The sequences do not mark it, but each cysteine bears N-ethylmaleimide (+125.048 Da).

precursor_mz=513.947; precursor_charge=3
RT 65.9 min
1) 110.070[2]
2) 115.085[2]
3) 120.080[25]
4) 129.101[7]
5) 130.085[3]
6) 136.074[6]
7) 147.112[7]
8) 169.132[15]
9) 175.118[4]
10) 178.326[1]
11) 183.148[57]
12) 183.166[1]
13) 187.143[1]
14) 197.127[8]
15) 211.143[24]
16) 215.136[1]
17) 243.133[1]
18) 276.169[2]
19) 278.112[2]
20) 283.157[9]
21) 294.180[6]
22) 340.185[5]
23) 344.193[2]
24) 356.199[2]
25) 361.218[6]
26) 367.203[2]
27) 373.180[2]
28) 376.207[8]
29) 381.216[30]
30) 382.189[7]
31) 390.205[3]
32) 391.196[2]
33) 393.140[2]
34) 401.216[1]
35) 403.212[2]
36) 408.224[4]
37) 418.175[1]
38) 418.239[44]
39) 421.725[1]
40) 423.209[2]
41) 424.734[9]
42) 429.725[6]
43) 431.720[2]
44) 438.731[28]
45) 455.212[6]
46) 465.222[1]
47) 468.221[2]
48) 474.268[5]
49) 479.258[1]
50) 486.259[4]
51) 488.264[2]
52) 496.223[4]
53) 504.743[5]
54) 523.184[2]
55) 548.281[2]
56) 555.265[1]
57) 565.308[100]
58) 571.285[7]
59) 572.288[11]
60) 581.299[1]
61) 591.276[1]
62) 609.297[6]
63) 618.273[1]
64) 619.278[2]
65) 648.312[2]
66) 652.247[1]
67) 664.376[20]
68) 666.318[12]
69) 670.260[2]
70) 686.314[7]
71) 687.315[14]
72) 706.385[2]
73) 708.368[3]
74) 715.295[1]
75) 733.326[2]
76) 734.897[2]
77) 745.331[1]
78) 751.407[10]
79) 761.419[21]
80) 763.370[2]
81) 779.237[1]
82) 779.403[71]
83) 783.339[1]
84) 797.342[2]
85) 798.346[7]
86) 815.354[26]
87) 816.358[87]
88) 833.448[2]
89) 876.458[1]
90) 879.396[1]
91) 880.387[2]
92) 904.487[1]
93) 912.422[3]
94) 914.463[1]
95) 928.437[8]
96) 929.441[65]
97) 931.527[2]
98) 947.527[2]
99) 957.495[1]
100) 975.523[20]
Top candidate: AGTEHLGLPVFGSVR [99%]
Modifications: none | Elemental formula: C69H110N20O20 | Explained intensity: 56% | Backbone bonds with an ion: 10 of 14 | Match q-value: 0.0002 | Observed mass: 1538.819 Da
Peak assignments: 175.118 (y1 +R), 361.218 (y3 +SV), 418.239 (y4 +G), 565.308 (y5 +F), 283.157 (y5++), 664.376 (y6 +V), 381.216 (y7++ +P), 931.527 (y9 +GL), 706.385 (y13++), 734.897 (y14++ +G), 609.297 (b6), 666.318 (b7 +G), 779.403 (b8 +L), 390.205 (b8++), 876.458 (b9 +P), 438.731 (b9++), 975.523 (b10 +V), 488.264 (b10++), 344.193 (y3-NH3), 401.216 (y4-NH3), 548.281 (y5-NH3), 648.312 (b7-H2O), 429.725 (b9-H2O++), 479.258 (b10-H2O++), 581.299 (b12-H2O++), 751.407 (a8), 947.527 (a10), 169.132 (int PV-CO), 183.148 (int LP-CO), 197.127 (int PV), 211.143 (int LP), 391.196 (int VFGS), 110.070 (imm. H), 120.080 (imm. F)

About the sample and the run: The study's record names Yarrowia lipolytica and Rhodotorula toruloides. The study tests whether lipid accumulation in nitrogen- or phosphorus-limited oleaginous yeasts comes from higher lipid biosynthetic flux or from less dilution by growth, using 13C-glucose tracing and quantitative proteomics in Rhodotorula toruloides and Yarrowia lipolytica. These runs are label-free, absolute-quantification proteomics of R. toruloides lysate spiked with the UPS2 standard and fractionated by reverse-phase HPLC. Sample conditions: strain: IFO0880; material: cells; method: label-free data-dependent acquisition, Orbitrap Fusion Lumos. The digestion used trypsin. Fragmentation type: HCD.